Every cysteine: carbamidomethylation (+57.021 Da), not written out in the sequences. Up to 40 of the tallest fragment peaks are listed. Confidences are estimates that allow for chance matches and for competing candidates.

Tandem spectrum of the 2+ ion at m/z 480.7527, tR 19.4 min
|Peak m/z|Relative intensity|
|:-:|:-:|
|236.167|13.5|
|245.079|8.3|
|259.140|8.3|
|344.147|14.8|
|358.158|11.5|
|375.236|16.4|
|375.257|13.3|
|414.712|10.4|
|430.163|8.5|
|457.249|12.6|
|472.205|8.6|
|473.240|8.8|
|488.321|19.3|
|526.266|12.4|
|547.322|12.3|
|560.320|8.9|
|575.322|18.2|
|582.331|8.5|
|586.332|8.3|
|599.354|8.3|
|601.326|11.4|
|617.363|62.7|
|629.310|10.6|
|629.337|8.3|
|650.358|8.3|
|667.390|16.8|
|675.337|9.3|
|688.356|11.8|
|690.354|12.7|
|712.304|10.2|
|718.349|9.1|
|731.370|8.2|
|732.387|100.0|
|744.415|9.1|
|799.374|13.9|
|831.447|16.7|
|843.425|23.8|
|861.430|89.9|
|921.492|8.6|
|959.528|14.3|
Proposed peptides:
1. VEDELVTR (almost certain)
PTMs: none
Intensity explained: 51%
Cleavages seen: 5 of 7
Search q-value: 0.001
Species: Escherichia coli
Precursor neutral mass: 959.491 Da
Residues the ladder does not order: V6-R8
Fragment ions: 245.079 int(ED), 259.140 y2-NH3+, 344.147 b3+, 375.236 y3+, 488.321 y4+, 599.354 y5-H2O+, 617.363 y5+, 732.387 y6+, 843.425 y7-H2O+, 861.430 y7+

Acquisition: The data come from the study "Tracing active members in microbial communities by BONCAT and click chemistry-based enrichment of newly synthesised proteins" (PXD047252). The study's record names Saccharomyces cerevisiae and Escherichia coli str. K-12 substr. W3110. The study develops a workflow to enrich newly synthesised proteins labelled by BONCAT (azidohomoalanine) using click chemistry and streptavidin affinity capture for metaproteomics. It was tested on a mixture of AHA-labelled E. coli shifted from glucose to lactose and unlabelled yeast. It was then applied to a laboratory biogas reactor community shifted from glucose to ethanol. Protein digestion was performed with trypsin. Acquisition instrument: Bruker Daltonics timsTOF series.